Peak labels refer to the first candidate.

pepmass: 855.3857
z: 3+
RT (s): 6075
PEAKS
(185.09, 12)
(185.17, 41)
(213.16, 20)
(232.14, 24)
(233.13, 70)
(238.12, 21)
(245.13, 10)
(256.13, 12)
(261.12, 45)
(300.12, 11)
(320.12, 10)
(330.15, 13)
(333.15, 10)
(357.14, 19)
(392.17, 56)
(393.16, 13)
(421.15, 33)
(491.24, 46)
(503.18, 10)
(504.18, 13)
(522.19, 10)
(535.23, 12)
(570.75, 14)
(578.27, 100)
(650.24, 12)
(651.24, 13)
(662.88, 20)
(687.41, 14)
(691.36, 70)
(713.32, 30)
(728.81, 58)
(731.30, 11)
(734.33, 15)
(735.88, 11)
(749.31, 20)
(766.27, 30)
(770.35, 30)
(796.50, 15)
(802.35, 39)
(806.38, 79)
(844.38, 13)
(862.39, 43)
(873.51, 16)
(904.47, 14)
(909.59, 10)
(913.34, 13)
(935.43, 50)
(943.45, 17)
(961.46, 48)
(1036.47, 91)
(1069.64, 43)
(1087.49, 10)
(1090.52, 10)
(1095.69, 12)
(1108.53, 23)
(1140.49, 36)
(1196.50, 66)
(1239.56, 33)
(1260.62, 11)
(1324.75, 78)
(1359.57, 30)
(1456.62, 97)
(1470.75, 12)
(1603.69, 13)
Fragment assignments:
mz,ion
578.27,y(5)
1456.62,y(12)
1036.47,y(9)
806.38,y(7)
691.36,y(6)
233.13,internal-PY-CO
1196.50,y(10)
728.81,y(12) 2+
392.17,y(3)
935.43,y(8)
961.46,b(9)
491.24,y(4)
261.12,internal-PY
862.39,b(8)
185.17,a(2)
802.35,y(13) 2+
421.15,internal-PYC[Carbamidomethyl]
1359.57,y(11)
766.27,internal-PYC[Carbamidomethyl]TED
232.14,y(2)
1108.53,b(10)
213.16,b(2)
943.45,b(9)-H2O
734.33,b(7)
651.24,internal-PYC[Carbamidomethyl]TE
1603.69,y(13)
844.38,b(8)-H2O
245.13,internal-FP
320.12,internal-DGF
1090.52,b(10)-H2O
Match: VLSDDGFQVFPYC[Carbamidomethyl]TEDLSVC[Carbamidomethyl]GR
ID confidence: confident, 99%
Competing matches: nothing close
Chemical formula: C111H166N28O38S2
Calculated mass: 2563.1359 Da
Matched intensity: 67%
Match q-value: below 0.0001
Species: Paracoccus denitrificans
Likely also present: DHYSPLGPSDAVPSAPVSVAVALADK [z=3] - y(7) 687.41, b(6) 713.32, b(7) 770.35, y(9) 873.51, b(12) 1239.56, y(14) 1324.75

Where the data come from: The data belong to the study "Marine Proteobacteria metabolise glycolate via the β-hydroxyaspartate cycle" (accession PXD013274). Organism: Paracoccus denitrificans PD1222. Experimental condition: strain: PD1222; material: cells; time: mid-exponential phase; extract: SDS lysate, tryptic peptides (SP3). Enzymatic digestion was performed using trypsin. Mass spectrometer: Q Exactive.